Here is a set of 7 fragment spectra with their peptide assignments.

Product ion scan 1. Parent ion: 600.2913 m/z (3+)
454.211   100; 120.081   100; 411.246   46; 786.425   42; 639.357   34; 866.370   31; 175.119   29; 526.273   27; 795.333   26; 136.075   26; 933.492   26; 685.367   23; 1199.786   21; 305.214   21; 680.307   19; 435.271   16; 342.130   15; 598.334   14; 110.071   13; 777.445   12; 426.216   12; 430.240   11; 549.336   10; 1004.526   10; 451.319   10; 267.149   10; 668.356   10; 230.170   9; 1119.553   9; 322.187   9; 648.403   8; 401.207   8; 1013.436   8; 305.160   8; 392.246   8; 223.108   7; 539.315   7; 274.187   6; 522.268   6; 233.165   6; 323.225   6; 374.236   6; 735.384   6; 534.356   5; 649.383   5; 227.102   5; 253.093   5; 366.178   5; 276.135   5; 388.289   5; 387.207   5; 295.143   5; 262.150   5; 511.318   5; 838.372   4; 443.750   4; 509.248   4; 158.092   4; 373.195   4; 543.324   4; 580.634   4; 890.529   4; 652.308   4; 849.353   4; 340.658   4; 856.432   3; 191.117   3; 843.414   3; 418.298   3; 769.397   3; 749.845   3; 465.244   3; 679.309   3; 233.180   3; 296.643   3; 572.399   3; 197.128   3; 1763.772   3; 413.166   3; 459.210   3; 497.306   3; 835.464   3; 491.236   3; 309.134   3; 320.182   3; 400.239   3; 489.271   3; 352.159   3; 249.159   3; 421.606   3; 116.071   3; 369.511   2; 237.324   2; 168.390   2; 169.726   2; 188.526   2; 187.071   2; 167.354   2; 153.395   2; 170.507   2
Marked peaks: y1 at 175.119, y2 at 274.187, y3 at 411.246, y4 at 526.273, y5 at 639.357, y5++ at 320.182, y6 at 786.425, y7 at 933.492, y8 at 1004.526, y9 at 1119.553, b1 at 454.211, b3 at 680.307, b4 at 795.333, b5 at 866.370, b6 at 1013.436, y1-NH3 at 158.092, y4-NH3 at 509.248, y6-NH3 at 769.397, a1 at 426.216, a3 at 652.308, a5 at 838.372, internal N[+0.9840]A at 187.071, internal PE at 227.102, internal DH at 253.093, internal FF-CO at 267.149, internal FF at 295.143, internal PEN[+0.9840] at 342.130, internal DHV at 352.159, internal AFF at 366.178, internal PEN[+0.9840]A at 413.166, internal LDHV at 465.244, imm(H) at 110.071, imm(F) at 120.081, intact tag at 305.214
Candidates, best first: {"[+304.2071]-C[+45.9877]PEN[+0.9840]AFFLDHVR": 0.90}

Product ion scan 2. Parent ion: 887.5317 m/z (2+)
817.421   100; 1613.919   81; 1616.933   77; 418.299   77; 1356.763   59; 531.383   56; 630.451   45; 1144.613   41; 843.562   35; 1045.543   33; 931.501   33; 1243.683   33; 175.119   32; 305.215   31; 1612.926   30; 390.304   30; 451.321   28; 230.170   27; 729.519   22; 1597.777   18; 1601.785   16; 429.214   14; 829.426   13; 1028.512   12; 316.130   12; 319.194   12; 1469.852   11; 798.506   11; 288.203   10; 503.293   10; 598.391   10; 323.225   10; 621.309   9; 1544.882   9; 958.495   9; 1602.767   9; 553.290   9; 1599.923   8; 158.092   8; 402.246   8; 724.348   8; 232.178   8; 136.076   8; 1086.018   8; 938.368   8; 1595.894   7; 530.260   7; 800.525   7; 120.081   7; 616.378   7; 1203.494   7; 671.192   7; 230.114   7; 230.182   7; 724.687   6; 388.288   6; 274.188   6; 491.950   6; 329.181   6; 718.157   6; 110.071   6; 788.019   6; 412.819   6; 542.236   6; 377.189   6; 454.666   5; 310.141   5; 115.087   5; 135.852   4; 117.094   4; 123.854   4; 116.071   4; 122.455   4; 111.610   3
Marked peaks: y1 at 175.119, y2 at 274.188, y3 at 402.246, y4 at 503.293, y5 at 616.378, y7 at 931.501, y8 at 1045.543, y9 at 1144.613, y10 at 1243.683, y11 at 1356.763, b1 at 418.299, b2 at 531.383, b3 at 630.451, b4 at 729.519, b5 at 843.562, y1-NH3 at 158.092, y6-NH3 at 817.421, y8-NH3 at 1028.512, a1 at 390.304, internal TQ at 230.114, internal PW[Dioxidation] at 316.130, internal TQV at 329.181, internal PW[Dioxidation]L at 429.214, internal PW[Dioxidation]LT at 530.260, intact tag at 305.215
Candidates, best first: {"[TMTpro]-LLVVNPW[Dioxidation]LTQVR": 0.90}

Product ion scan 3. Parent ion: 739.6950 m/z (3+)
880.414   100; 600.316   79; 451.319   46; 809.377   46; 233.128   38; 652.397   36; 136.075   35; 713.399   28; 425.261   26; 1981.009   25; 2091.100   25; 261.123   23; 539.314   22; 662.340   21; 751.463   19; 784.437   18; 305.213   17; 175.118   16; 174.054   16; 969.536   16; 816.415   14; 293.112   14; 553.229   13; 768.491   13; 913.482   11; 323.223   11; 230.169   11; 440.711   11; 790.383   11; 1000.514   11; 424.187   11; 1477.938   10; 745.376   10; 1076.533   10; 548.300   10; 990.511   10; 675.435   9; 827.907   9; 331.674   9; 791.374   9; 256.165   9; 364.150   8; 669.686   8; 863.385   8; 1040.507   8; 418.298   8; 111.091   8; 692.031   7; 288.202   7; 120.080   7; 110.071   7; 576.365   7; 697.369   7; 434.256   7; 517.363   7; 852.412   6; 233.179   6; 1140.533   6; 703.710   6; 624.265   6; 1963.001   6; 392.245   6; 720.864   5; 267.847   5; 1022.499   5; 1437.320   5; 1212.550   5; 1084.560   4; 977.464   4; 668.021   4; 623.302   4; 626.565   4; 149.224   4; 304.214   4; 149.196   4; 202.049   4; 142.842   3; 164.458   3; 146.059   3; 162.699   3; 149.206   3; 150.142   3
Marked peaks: y1 at 451.319, y2 at 600.316, y3 at 713.399, y4 at 784.437, y5 at 913.482, y6 at 1076.533, b1 at 434.256, b2 at 548.300, b3 at 662.340, b4 at 809.377, b5 at 880.414, b6 at 977.464, b7 at 1140.533, b4-CH4SO at 745.376, b4-H2O at 791.374, b5-CH4SO at 816.415, b5-NH3 at 863.385, internal YEA at 364.150, internal PYY at 424.187, internal PYYE at 553.229, internal PYYEA at 624.265, imm(Y) at 136.075, intact tag at 305.213
Candidates, best first: {"[+304.2071]-ENNM[+15.9949]APYYEALC[+45.9877]K[+304.2071] selected as M+1": 0.90}

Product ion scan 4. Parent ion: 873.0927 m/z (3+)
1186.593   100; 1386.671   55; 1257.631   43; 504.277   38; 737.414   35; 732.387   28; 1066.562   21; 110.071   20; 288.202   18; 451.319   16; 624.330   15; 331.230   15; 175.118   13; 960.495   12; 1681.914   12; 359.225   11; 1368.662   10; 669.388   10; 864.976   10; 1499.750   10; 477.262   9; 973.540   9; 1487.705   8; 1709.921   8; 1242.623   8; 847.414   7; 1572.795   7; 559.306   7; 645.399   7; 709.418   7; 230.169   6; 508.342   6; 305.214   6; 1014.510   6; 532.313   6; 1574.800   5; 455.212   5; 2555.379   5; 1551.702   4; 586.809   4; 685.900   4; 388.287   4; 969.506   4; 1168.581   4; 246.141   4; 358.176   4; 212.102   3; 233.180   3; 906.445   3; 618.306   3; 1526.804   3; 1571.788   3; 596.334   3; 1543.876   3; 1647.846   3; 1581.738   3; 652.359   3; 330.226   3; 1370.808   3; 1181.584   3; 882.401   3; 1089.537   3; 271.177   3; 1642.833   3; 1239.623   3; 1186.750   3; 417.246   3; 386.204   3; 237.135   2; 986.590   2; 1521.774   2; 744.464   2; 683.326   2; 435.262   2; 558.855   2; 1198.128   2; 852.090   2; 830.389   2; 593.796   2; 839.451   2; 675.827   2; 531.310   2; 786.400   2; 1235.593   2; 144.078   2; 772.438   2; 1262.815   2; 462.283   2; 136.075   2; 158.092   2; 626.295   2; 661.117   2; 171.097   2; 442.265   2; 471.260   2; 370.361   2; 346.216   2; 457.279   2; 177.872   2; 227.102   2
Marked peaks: y1 at 451.319, y2 at 669.388, y4 at 969.506, y5 at 1066.562, y6 at 1181.584, b2 at 477.262, b3 at 624.330, b4 at 737.414, b6 at 973.540, b8 at 1235.593, b8++ at 618.306, b11 at 1551.702, y2-NH3 at 652.359, y7-NH3++ at 626.295, y8-NH3++ at 683.326, b11-CH4SO at 1487.705, a3 at 596.334, a4 at 709.418, imm(H) at 110.071, intact tag at 305.214
Candidates, best first: {"[TMTpro]-GDFIHVM[Oxidation]DNSDPNWW[Dioxidation]K[TMTpro]": 0.90}

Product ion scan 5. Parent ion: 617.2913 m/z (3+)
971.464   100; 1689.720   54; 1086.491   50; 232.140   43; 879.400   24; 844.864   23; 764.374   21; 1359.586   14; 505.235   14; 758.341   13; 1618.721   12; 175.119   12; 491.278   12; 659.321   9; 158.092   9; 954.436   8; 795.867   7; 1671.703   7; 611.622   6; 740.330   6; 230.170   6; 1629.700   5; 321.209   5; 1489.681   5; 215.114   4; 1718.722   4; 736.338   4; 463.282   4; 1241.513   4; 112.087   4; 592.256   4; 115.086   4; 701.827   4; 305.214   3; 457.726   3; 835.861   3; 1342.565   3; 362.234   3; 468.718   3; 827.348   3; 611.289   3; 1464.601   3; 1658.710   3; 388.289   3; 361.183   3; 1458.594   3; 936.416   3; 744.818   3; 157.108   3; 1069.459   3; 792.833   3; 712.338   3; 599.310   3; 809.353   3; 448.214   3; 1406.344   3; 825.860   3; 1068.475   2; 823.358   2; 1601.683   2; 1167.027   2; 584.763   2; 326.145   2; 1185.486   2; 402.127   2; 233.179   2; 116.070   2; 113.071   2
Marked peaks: y1 at 175.119, y2 at 232.140, y3 at 361.183, y4 at 448.214, y5 at 505.235, y8 at 758.341, y9++ at 457.726, y10 at 971.464, y11 at 1086.491, y14 at 1359.586, y15++ at 744.818, b1 at 362.234, b2 at 491.278, b5 at 764.374, b6 at 879.400, b7 at 936.416, b12++ at 701.827, b13 at 1489.681, b14 at 1618.721, y1-H2O at 157.108, y1-NH3 at 158.092, y2-NH3 at 215.114, y8-H2O at 740.330, y10-NH3 at 954.436, y11-H2O at 1068.475, y11-NH3 at 1069.459, y12-H2O++ at 592.256, y13-NH3 at 1241.513, y14-NH3 at 1342.565, b13-H2O++ at 736.338, b14-NH3 at 1601.683, b15-NH3 at 1658.710, a2 at 463.282, parent-H2O+++ at 611.289, imm(R-NH3) at 112.087, intact tag at 305.214, parent-H2O+++ iso1 at 611.622
Candidates, best first: {"[TMTpro]-GETGDDGRD[Dehydrated]GVGSEGR": 0.85}

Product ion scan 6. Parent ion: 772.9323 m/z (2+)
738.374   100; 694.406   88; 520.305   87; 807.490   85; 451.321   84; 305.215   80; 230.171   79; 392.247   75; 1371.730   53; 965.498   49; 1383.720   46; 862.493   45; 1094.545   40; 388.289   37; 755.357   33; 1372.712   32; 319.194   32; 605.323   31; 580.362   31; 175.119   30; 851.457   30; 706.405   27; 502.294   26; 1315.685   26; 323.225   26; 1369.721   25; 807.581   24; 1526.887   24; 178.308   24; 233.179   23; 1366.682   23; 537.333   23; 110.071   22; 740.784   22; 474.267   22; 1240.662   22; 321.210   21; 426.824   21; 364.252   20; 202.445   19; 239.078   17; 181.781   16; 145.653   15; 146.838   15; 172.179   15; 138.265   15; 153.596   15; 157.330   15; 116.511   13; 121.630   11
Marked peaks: y1 at 451.321, y2 at 580.362, y3 at 694.406, y4 at 807.490, b1 at 392.247, b2 at 520.305, b3 at 738.374, b4 at 851.457, b5 at 965.498, b6 at 1094.545, b2-H2O at 502.294, a1 at 364.252, intact tag at 305.215
Candidates, best first: {"[TMTpro]-SQW[Dioxidation]LNEK[TMTpro]": 0.90}

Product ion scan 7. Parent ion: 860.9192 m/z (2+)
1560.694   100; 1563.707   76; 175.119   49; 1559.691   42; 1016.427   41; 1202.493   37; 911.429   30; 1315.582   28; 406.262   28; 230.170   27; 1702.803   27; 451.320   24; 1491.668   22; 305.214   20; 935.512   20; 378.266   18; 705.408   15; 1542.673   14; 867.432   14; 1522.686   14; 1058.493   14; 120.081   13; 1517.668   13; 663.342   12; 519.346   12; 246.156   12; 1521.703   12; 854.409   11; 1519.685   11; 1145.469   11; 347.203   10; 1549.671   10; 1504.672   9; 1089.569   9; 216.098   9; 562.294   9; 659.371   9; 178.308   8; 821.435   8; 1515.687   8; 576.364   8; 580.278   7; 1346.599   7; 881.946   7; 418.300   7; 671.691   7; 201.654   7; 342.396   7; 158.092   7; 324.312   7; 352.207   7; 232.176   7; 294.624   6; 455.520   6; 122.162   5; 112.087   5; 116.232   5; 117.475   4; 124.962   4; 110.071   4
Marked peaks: y1 at 175.119, y2 at 246.156, y3 at 347.203, y5 at 562.294, y6 at 663.342, y8 at 867.432, y9 at 1016.427, y10 at 1145.469, y11 at 1202.493, y12 at 1315.582, b1 at 406.262, b2 at 519.346, b3 at 576.364, b4 at 705.408, b5 at 854.409, b6 at 911.429, b7 at 1058.493, y1-NH3 at 158.092, a1 at 378.266, imm(R-NH3) at 112.087, imm(F) at 120.081, intact tag at 305.214
Candidates, best first: {"[+304.2071]-TLGEC[+45.9877]GFTSQTAR": 0.90}

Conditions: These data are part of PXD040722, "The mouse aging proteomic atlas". Material from Mus musculus was analysed. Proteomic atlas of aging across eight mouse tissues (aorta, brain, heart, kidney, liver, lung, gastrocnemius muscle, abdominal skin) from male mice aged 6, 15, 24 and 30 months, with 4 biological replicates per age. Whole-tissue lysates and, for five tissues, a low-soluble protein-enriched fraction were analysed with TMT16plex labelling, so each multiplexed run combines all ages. Digestion of the proteins employed trypsin. Analysis was carried out on Orbitrap Fusion Lumos.